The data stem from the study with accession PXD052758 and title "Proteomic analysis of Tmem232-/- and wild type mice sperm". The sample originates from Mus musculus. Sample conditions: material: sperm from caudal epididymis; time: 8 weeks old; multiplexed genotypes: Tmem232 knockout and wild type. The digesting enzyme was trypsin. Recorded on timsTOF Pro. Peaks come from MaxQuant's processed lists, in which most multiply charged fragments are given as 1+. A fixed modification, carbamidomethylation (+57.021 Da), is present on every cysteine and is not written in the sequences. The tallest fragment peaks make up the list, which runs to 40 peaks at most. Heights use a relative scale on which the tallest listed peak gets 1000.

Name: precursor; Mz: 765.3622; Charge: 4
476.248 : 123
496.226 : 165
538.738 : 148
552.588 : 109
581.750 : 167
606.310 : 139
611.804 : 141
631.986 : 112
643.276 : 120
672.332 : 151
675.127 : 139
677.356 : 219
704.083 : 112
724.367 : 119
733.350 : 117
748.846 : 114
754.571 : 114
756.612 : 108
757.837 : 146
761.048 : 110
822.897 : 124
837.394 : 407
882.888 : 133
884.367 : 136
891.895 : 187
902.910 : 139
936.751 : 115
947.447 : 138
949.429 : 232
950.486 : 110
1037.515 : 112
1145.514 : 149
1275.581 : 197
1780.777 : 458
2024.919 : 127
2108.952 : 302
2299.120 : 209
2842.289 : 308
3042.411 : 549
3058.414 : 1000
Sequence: NTCQKEEIYHIFCGIQSLCCLEKK (90%)
Mods: only the fixed ones | Precursor error: +0.5 ppm | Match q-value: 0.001 | Protein match: Beta-defensin 30 (Defb30, Q30KN4) | Position in protein: 44-67 | Protein's organism: Mus musculus | Observed mass: 3057.420 Da
Assignments:
mz,ion
677.356,y5
837.394,y6
950.486,y7
1037.515,y8
1780.777,b14
947.447,b15^2+
2108.952,b17
643.276,b10-18^2+
3058.414,prec